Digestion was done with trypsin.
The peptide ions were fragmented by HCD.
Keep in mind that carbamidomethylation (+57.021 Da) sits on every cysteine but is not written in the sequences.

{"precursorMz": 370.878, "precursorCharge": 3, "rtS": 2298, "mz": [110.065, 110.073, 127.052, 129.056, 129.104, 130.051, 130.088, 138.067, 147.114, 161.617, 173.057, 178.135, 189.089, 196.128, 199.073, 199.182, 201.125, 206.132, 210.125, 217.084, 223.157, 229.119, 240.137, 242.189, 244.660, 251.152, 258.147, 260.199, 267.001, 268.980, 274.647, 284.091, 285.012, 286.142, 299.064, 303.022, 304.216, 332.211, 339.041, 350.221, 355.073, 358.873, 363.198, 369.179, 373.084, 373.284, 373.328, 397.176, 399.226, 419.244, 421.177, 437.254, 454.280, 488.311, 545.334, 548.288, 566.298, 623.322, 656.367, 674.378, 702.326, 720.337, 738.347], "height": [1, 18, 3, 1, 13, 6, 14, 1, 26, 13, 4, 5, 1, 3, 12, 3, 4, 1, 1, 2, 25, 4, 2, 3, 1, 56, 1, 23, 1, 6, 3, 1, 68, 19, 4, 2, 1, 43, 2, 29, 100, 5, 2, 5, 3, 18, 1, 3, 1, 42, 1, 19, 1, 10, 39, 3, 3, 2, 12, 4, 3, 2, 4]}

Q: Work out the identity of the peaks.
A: 147.114 is y1 +K, 260.199 is y2 +L, 373.284 is y3 +L, 488.311 is y4 +D, 244.660 is y4²⁺, 545.334 is y5 +G, 674.378 is y6 +E, 251.152 is b2 +HL, 350.221 is b3 +V, 437.254 is b4 +S, 566.298 is b5 +E, 623.322 is b6 +G, 738.347 is b7 +D, 129.104 is y1-H2O, 130.088 is y1-NH3, 242.189 is y2-H2O, 656.367 is y6-H2O, 332.211 is b3-H2O, 419.244 is b4-H2O, 210.125 is b4-H2O²⁺, 548.288 is b5-H2O, 274.647 is b5-H2O²⁺, 720.337 is b7-H2O, 223.157 is a2, 173.057 is GD internal, 189.089 is SE-CO internal, 199.073 is SE-H2O internal, 201.125 is DL-CO internal, 217.084 is SE internal, 229.119 is DL internal, 286.142 is GDL internal, 399.226 is GDLL internal, 110.073 is imm H

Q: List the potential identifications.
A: HLVSEGDLLK (confident)

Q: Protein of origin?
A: Serine/threonine-protein kinase 40 (STK40, Q8N2I9), residues 222 to 231.